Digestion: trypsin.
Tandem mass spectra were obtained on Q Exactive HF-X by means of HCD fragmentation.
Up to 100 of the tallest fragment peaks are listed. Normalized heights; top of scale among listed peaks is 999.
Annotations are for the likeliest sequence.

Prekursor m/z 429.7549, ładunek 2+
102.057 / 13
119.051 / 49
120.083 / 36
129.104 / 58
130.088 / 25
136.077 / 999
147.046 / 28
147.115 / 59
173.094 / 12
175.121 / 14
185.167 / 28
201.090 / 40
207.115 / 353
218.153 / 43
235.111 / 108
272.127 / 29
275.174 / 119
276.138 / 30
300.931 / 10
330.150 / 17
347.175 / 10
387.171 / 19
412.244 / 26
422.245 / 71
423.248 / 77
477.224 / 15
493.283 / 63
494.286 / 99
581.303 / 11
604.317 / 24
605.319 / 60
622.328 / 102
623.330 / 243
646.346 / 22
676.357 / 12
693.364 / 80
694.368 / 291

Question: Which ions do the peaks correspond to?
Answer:
m/z 147.115: y1
m/z 275.174: y2
m/z 646.346: y5
m/z 129.104: y1-H2O
m/z 130.088: y1-NH3
m/z 694.368: b6-H2O
m/z 185.167: a2

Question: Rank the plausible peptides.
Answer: VIEELQK
How sure: 0.90
Alternative assignments: VIEEIQK (0.05)

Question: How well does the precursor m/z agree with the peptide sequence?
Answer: The computed m/z is 429.7502; the error is therefore +11.0 ppm.

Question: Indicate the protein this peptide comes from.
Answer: ATP-dependent helicase/nuclease subunit A (addA, A0ABS7V3R5, Leuconostoc gelidum), residues 1188 to 1194; the same sequence is also encoded elsewhere (other genes: 3).

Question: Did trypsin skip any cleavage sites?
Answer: None.